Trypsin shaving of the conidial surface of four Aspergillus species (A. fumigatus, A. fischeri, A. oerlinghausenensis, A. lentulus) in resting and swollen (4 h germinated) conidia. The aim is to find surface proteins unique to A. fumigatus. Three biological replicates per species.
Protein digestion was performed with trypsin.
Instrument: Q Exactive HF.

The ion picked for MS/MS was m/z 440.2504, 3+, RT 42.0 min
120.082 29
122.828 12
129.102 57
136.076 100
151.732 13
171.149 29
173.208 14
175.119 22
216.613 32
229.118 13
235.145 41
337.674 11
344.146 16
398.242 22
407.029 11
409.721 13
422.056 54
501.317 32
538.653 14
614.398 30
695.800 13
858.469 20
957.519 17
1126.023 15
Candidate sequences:
1. VYVVEDLPKTR - 0.99
Mods: none; Precursor error: +0.1 ppm; Intensity explained: 43%; Observed mass: 1317.729 Da; Peptide ends: one end was not made by the enzyme; Order not shown by the fragments: V1-V4, E5-D6, P8-T10
Interpreted peaks: 136.076 [imm(Y)], 175.119 [y1], 229.118 [VE internal], 235.145 [a2], 344.146 [VED internal], 501.317 [y4], 614.398 [y5], 858.469 [y7]